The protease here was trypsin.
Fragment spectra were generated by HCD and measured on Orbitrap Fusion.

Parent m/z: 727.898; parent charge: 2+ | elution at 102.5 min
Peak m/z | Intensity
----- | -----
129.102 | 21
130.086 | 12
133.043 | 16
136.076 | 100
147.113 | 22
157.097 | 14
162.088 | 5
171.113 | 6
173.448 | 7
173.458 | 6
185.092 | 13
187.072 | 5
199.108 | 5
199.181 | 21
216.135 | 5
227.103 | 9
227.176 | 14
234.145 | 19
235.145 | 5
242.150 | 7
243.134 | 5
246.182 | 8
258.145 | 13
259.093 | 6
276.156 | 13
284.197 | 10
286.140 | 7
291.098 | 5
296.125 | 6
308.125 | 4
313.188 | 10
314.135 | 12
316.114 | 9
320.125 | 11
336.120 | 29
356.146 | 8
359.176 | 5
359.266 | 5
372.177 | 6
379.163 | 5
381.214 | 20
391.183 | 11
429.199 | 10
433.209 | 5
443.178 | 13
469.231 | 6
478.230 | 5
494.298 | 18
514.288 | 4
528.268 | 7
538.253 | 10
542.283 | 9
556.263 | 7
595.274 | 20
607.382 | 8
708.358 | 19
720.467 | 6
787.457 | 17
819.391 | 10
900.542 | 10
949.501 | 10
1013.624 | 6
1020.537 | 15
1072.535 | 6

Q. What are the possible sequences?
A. LIGVFSENTIFSK
P(correct): 99%

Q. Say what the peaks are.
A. 129.10 y1-H2O, 130.09 y1-NH3, 147.11 y1, 199.18 a2, 216.14 y2-H2O, 227.18 b2, 234.15 y2, 284.20 b3, 381.21 y3, 494.30 y4, 1072.54 y9
Another precursor seems to contribute: DGYVALQLGFDEK [z=2] - 276.16 y2, 336.12 b3, 391.18 y3, 538.25 y4, 595.27 y5, 708.36 y6, 949.50 y8, 1020.54 y9